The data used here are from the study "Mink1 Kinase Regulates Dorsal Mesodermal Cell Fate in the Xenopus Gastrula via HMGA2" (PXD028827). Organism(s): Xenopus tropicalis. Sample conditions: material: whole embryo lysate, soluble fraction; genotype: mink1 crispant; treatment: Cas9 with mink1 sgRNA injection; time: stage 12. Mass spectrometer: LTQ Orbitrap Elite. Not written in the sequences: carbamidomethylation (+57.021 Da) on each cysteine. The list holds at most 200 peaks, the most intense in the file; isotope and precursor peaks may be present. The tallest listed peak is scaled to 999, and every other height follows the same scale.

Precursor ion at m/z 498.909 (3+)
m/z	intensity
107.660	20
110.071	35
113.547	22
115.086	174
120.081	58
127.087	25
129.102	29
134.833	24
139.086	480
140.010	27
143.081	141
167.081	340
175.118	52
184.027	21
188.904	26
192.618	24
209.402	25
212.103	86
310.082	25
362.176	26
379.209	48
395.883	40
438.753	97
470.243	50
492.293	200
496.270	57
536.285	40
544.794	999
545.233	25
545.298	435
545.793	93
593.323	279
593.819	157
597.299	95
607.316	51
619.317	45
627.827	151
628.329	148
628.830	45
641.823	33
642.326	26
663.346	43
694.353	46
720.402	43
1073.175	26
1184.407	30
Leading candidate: AAS[+79.9663]PPDRIDIFGR 0.99
Modified residues: phosphorylation on S3
Formula: C62H100N19O22P
Calculated mass: 1493.7028 Da
Matched intensity: 73%
Backbone bonds with an ion: 10 of 12
Protein: Arginine and glutamate-rich protein 1 (arglu1, Q6P2W5)
Protein's organism: Xenopus tropicalis
Precursor neutral mass: 1493.705 Da
Order not fixed by the main ion series: F11-G12
What each peak is:
ion	m/z
y9^2+	544.794
y9^2+ M+1	545.298
y10^2+	593.323
y4	492.293
a2	115.086
y10^2+ M+1	593.819
y11-H3PO4^2+	627.827
y11-H3PO4^2+ M+1	628.329
b2	143.081
y7^2+	438.753
internal PDRID	597.299
y9^2+ M+2	545.793
b3-H3PO4	212.103
Imm-F	120.081
y8^2+	496.270
y1	175.118
y5	607.316
y3	379.209
internal PPDRID	694.353
y11-H3PO4^2+ M+2	628.830
y12-H3PO4^2+	663.346
y6	720.402
y10^3+	395.883
y9-NH3^2+	536.285
y3-NH3	362.176
b3	310.082